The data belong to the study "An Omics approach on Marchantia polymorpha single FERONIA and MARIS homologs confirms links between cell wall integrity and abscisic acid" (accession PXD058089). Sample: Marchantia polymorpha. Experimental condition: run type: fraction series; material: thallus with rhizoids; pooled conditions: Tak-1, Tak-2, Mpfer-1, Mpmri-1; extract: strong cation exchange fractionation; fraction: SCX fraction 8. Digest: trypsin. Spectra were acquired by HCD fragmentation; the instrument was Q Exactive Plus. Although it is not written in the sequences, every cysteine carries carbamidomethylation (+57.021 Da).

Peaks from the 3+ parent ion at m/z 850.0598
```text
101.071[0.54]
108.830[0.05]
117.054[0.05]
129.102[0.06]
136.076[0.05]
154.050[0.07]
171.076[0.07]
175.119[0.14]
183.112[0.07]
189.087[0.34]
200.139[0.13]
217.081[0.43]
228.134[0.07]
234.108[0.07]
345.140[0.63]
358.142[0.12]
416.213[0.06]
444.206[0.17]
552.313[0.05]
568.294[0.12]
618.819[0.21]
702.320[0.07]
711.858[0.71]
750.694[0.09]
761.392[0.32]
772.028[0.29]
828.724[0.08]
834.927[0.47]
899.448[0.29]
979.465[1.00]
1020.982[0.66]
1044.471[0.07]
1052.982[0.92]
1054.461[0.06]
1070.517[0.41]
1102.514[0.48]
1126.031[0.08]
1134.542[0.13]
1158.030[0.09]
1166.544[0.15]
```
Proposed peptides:
1) SEQVM[Oxidation]CEFVWTRPNSETIYR (firm, 99%)
Chemical formula: C110H166N30O36S2
Calculated monoisotopic mass: 2547.1522 Da
Error: +2.1 ppm
Measured neutral mass: 2547.158 Da
Residues whose order the peaks leave open: S1-E2, R12-E16, T17-Y19
Peak labels: 101.071 [imm Q], 136.076 [imm Y], 175.119 [y1], 189.087 [a2], 200.139 [QV-28 internal], 217.081 [b2], 228.134 [QV internal], 345.140 [b3], 416.213 [a4], 444.206 [b4], 552.313 [y4], 568.294 [y9^2+], 618.819 [y10^2+], 711.858 [y11^2+], 761.392 [y12^2+], 828.724 [precursor-64^3+], 834.927 [y13^2+], 899.448 [y14^2+], 979.465 [y15^2+], 1020.982 [y16-64^2+], 1044.471 [y16-17^2+], 1052.982 [y16^2+], 1070.517 [y17-64^2+], 1102.514 [y17^2+], 1134.542 [y18-64^2+], 1158.030 [y18-17^2+], 1166.544 [y18^2+]